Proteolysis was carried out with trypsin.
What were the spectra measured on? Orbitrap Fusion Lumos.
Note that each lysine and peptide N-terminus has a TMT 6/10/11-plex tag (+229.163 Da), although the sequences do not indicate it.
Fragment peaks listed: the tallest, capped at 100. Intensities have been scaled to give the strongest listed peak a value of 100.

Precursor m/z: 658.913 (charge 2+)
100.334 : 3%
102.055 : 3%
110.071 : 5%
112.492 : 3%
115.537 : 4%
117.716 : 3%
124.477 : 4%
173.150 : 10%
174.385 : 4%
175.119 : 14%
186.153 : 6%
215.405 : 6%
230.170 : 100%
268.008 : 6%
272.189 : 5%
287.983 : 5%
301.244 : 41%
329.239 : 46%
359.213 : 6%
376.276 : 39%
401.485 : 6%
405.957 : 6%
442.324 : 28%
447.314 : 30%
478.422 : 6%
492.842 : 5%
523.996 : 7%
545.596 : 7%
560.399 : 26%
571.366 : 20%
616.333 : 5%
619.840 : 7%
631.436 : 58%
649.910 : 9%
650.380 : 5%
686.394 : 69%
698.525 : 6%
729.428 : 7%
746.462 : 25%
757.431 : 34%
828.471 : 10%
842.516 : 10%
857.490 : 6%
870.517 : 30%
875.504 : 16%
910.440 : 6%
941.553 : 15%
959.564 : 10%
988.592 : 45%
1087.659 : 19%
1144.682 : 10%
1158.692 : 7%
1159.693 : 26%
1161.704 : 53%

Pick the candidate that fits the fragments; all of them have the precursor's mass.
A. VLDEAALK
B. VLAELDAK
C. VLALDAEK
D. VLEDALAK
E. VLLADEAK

Chosen: D (VLEDALAK). Compare the matched b and y ions: 11 for A, 8 for B, 6 for C, 14 for D and 8 for E.

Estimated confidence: firm, 99%
Ions assigned: immonium E = 102.055, whole tag = 230.170, a1 = 301.244, b1 = 329.239, y1 = 376.276, b2 = 442.324, y2 = 447.314, y3 = 560.399, b3 = 571.366, y4 = 631.436, p-H2O²⁺ = 649.910, b4 = 686.394, y5 = 746.462, b5 = 757.431, a6 = 842.516, y6-H2O = 857.490, b6 = 870.517, y6 = 875.504, b7 = 941.553, y7 = 988.592